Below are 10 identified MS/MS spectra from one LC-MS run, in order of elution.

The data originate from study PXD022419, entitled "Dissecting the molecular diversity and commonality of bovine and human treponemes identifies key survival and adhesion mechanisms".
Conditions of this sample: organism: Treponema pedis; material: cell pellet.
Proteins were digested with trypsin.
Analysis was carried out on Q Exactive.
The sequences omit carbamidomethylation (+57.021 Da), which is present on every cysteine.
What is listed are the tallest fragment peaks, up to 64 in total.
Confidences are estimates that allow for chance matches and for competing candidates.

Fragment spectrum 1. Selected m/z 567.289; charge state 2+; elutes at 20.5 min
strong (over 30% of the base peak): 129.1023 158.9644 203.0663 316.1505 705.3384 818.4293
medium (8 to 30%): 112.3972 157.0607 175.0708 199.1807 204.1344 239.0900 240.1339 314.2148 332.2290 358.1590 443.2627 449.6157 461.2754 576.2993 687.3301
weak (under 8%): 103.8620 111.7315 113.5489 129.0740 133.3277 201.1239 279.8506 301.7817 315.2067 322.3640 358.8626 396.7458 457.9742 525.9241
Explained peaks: y2 at 204.1344 | y3 at 332.2290 | y4 at 461.2754 | y5 at 576.2993 | y6 at 705.3384 | y7 at 818.4293 | b2 at 203.0663 | b3 at 316.1505 | y1-H2O at 129.1023 | y3-NH3 at 315.2067 | y4-H2O at 443.2627 | y6-H2O at 687.3301 | a2 at 175.0708 | int(IED) at 358.1590
Peptide: SDIIEDEKGK
Est. probability: 99%
PTMs: none
Stretches of unproven order: S1-D2, G9-K10

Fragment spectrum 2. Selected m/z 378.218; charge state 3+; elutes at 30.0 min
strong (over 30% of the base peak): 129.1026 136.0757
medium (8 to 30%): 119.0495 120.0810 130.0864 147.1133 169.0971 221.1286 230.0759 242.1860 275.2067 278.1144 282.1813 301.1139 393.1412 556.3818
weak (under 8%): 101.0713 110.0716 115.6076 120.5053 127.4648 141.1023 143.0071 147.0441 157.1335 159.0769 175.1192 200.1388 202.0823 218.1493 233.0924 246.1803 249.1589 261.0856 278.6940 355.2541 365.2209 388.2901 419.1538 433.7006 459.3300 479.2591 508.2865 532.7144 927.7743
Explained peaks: y1 at 147.1133 | y2 at 275.2067 | y3 at 388.2901 | y4 at 459.3300 | y5 at 556.3818 | y5 2+ at 278.6940 | b2 at 278.1144 | b3 at 393.1412 | y1-H2O at 129.1026 | y1-NH3 at 130.0864 | b2-NH3 at 261.0856 | int(PA-CO) at 141.1023 | int(PA) at 169.0971 | int(ND-CO) at 202.0823 | int(ND) at 230.0759 | int(LK) at 242.1860 | int(ALP) at 282.1813 | int(NDA) at 301.1139 | imm(Y) at 136.0757
Peptide: YNDALPALKK
Est. probability: 99%
PTMs: none
Stretches of unproven order: Y1-N2, A4-L5

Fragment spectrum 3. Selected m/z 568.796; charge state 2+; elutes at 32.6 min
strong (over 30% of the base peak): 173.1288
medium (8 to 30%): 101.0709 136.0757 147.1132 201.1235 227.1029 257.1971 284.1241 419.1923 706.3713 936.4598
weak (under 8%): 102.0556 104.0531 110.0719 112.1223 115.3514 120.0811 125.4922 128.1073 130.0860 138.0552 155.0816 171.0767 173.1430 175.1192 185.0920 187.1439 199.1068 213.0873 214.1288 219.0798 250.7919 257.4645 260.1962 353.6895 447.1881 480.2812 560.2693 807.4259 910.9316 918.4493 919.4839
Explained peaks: y1 at 147.1132 | y2 at 260.1962 | y4 at 480.2812 | y6 at 706.3713 | y6 2+ at 353.6895 | y7 at 807.4259 | y8 at 936.4598 | b2 at 201.1235 | y1-NH3 at 130.0860 | y8-H2O at 918.4493 | a2 at 173.1288 | int(TP) at 199.1068 | int(PE) at 227.1029 | int(PEG) at 284.1241 | int(PEGY) at 447.1881 | int(PEGYI) at 560.2693 | imm(E) at 102.0556 | imm(Y) at 136.0757
Peptide: TVETPEGYIK
Est. probability: 99%
PTMs: none
Stretches of unproven order: T1-V2, P5-E6, G7-Y8

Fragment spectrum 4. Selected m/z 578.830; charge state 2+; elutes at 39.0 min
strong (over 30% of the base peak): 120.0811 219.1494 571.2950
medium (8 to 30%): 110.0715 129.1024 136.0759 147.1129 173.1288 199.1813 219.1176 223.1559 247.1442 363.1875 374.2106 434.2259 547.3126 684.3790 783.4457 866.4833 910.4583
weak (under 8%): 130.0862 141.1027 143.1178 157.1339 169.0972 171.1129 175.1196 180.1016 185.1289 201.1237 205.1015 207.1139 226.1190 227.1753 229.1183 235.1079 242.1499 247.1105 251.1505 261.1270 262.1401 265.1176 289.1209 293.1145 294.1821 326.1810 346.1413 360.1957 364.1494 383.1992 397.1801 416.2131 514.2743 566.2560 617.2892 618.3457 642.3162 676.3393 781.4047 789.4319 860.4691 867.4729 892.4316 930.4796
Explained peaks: y1 at 175.1196 | y6 at 514.2743 | y7 at 571.2950 | y8 at 684.3790 | y9 at 783.4457 | y10 at 930.4796 | b2 at 227.1753 | b3 at 374.2106 | y3-NH3 at 326.1810 | y4-NH3 at 383.1992 | y10-CH4SO at 866.4833 | a2 at 199.1813 | int(GPA) at 226.1190 | int(IM[+15.9949]V) at 360.1957
Peptide: LIM[+15.9949]VIGGGGPAR
Est. probability: 99%
PTMs: oxidation on M3
Stretches of unproven order: G7-A11

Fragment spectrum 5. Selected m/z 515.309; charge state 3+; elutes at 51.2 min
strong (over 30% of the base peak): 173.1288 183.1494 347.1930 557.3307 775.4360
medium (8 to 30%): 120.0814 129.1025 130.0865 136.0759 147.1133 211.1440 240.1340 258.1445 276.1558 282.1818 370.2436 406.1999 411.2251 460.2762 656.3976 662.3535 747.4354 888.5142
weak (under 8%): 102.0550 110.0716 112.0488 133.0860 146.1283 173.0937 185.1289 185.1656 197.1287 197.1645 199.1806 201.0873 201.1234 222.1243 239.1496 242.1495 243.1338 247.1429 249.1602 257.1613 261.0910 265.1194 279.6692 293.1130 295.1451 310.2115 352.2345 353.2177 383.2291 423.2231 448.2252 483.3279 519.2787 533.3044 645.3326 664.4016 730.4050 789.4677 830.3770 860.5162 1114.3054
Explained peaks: y1 at 147.1133 | y2 at 276.1558 | y3 at 347.1930 | y4 at 460.2762 | y5 at 557.3307 | y6 at 656.3976 | b2 at 257.1613 | b3 at 370.2436 | b4 at 533.3044 | b5 at 662.3535 | b6 at 775.4360 | b7 at 888.5142 | y1-H2O at 129.1025 | y1-NH3 at 130.0865 | y2-H2O at 258.1445 | b2-H2O at 239.1496 | b2-NH3 at 240.1340 | b3-H2O at 352.2345 | b3-NH3 at 353.2177 | b5-NH3 at 645.3326 | int(AE-CO) at 173.0937 | int(PI-CO) at 183.1494 | int(IA) at 185.1289 | int(VP) at 197.1287 | int(AE) at 201.0873 | int(PI) at 211.1440 | int(QI) at 242.1495 | int(EL) at 243.1338 | int(YE-CO) at 265.1194 | int(PIA) at 282.1818 | int(YE) at 293.1130 | int(IVP) at 310.2115 | int(IYE) at 406.1999 | int(PIAE) at 411.2251 | int(IYEL) at 519.2787 | imm(E) at 102.0550 | imm(Y) at 136.0759
Peptide: KQIYELIVPIAEK
Est. probability: 99%
PTMs: none
Stretches of unproven order: K1-Q2

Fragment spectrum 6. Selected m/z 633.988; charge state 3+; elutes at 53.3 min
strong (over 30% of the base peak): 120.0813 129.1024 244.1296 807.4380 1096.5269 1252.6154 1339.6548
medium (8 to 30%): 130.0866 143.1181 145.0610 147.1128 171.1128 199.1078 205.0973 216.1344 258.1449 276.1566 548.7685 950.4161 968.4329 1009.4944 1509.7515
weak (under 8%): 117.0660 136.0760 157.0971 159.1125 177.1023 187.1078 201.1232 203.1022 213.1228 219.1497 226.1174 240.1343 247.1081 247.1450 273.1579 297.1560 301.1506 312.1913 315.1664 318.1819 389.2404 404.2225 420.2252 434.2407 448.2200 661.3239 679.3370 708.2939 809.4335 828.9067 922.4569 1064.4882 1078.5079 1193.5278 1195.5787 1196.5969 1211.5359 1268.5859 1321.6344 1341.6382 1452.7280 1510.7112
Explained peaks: y1 at 147.1128 | y2 at 276.1566 | y3 at 389.2404 | y6 at 807.4380 | y6 2+ at 404.2225 | y7 at 922.4569 | y8 at 1009.4944 | y9 at 1096.5269 | y9 2+ at 548.7685 | y11 at 1252.6154 | y12 at 1339.6548 | y13 at 1452.7280 | y14 at 1509.7515 | y15 2+ at 828.9067 | b2 at 145.0610 | b3 at 244.1296 | b5 at 448.2200 | y1-H2O at 129.1024 | y1-NH3 at 130.0866 | y2-H2O at 258.1449 | y9-H2O at 1078.5079 | y12-H2O at 1321.6344 | y12-H2O 2+ at 661.3239 | b3-H2O at 226.1174 | a2 at 117.0660 | a3 at 216.1344 | a5 at 420.2252 | int(GI-CO) at 143.1181 | int(GV) at 157.0971 | int(VS-CO) at 159.1125 | int(GI) at 171.1128 | int(FG-CO) at 177.1023 | int(VS) at 187.1078 | int(IS) at 201.1232 | int(FG) at 205.0973 | int(VF-CO) at 219.1497 | int(VF) at 247.1450 | int(GISG) at 315.1664 | int(FGI) at 318.1819 | imm(F) at 120.0813
Peptide: SGVFGISGVSSDFRDIEK
Est. probability: 99%
PTMs: none
Stretches of unproven order: S1-G2, G8-V9, F13-D15

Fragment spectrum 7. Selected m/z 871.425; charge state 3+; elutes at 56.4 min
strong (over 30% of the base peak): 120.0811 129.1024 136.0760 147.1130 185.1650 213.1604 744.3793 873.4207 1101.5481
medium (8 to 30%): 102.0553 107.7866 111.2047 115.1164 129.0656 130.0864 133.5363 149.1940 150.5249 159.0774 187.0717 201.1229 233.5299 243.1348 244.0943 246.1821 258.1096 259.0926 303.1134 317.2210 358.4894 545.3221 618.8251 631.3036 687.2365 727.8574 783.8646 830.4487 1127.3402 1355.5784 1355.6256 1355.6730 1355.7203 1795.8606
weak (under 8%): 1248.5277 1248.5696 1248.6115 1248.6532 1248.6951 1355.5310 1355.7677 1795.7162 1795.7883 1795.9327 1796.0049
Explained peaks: y1 at 147.1130 | y2 at 246.1821 | y3 at 317.2210 | y5 at 545.3221 | y8 at 830.4487 | y13 at 1355.6256 | y14 2+ at 727.8574 | y17 at 1795.9327 | b2 at 159.0774 | y1-H2O at 129.1024 | y1-NH3 at 130.0864 | y15-NH3 2+ at 783.8646 | b7-NH3 at 687.2365 | int(GNM) at 303.1134 | imm(E) at 102.0553
Peptide: ASNEGNMIVIEVTDDGHGIDVEAVK
Est. probability: 90%
PTMs: none
Stretches of unproven order: A1-S2, N3-I8, V9-E11, T13-H17, G18-D20, V21-E22

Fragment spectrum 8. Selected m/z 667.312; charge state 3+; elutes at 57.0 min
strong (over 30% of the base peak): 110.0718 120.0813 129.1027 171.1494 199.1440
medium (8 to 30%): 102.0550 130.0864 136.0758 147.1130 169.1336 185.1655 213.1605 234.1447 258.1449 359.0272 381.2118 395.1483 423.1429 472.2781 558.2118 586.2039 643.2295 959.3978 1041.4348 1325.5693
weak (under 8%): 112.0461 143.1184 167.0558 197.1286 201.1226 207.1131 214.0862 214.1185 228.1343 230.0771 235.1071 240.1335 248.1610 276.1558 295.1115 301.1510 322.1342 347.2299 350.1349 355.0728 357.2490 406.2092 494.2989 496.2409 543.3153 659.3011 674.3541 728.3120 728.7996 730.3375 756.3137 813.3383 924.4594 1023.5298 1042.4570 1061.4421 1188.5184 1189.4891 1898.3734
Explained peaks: y1 at 147.1130 | y2 at 234.1447 | y3 at 381.2118 | y4 at 496.2409 | y5 at 659.3011 | y6 at 730.3375 | y9 at 959.3978 | b2 at 199.1440 | y1-H2O at 129.1027 | y1-NH3 at 130.0864 | y10-H2O at 1042.4570 | a2 at 171.1494 | int(GGD) at 230.0771 | int(VNS) at 301.1510 | int(DAY) at 350.1349 | imm(F) at 120.0813 | imm(Y) at 136.0758
Peptide: VVVNSFM[+15.9949]FTGGDAYDFSK
Est. probability: 90%
PTMs: oxidation on M7
Stretches of unproven order: V3-T9, G10-D12

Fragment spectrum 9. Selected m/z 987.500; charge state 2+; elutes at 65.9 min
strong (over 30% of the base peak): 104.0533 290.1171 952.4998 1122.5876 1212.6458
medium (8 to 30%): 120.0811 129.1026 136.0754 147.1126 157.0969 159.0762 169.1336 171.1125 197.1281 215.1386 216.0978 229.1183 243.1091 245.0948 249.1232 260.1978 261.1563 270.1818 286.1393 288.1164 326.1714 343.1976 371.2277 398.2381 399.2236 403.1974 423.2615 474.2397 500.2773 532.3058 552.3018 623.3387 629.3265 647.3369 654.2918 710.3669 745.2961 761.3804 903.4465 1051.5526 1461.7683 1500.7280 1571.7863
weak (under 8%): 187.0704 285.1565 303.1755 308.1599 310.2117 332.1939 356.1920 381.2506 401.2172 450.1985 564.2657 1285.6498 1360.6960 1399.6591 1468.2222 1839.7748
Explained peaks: y1 at 147.1126 | y2 at 260.1978 | y3 at 423.2615 | y4 at 552.3018 | y5 at 623.3387 | y6 at 710.3669 | y8 at 952.4998 | y9 at 1051.5526 | y10 at 1122.5876 | y11 at 1285.6498 | y14 at 1571.7863 | b2 at 159.0762 | b3 at 290.1171 | b4 at 403.1974 | b5 at 474.2397 | y1-H2O at 129.1026 | int(TN) at 216.0978 | int(VE) at 229.1183 | int(SAE) at 288.1164 | int(ATNY) at 450.1985 | imm(M) at 104.0533 | imm(Y) at 136.0754
Peptide: TGMLATNYAVELSAEYLK
Est. probability: 99%
PTMs: none
Stretches of unproven order: T1-G2, T6-N7, E11-L12
Further peaks fit a co-eluting peptide: LGVEITFPVIAANDSIANK [z=2] - b2 at 171.1125 | y2 at 261.1563 | b3 at 270.1818 | y3 at 332.1939 | b4 at 399.2236 | y5 at 532.3058 | y6 at 647.3369 | y7 at 761.3804 | y9 at 903.4465

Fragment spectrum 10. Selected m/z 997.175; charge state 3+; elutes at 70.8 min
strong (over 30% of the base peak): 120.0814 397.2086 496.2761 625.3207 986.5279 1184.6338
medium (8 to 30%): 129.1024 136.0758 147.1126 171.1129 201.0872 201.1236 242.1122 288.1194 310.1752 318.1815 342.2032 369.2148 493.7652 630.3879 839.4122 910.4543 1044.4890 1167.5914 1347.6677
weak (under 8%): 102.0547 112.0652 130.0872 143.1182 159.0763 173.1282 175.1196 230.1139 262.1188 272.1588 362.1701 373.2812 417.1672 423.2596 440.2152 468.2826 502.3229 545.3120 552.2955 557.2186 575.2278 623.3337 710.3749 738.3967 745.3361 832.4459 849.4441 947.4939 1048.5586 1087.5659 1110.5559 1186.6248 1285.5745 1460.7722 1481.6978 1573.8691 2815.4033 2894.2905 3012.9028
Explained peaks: y1 at 147.1126 | y2 at 310.1752 | y3 at 423.2596 | y4 at 552.2955 | y5 at 623.3337 | y6 at 710.3749 | y7 at 839.4122 | y8 at 910.4543 | y10 at 1110.5559 | y11 at 1167.5914 | y14 at 1481.6978 | b9 at 1048.5586 | y1-H2O at 129.1024 | y1-NH3 at 130.0872 | int(SIA) at 272.1588 | int(SAE) at 288.1194 | imm(E) at 102.0547 | imm(F) at 120.0814 | imm(Y) at 136.0758
Peptide: TKEFTQILSIAEFNAEGLSAESAEIYK
Est. probability: 90%
PTMs: none
Stretches of unproven order: T1-S9, I10-F13, N14-E16, L18-S19
Further peaks fit a co-eluting peptide: AVFASEQDPVTASIIIYPTPGSDILTQR [z=3] - b2 at 171.1129 | y1 at 175.1196 | b3 at 318.1815 | y5 at 630.3879 | y7 at 832.4459 | y9 at 986.5279 | y10 at 1087.5659 | y13 at 1460.7722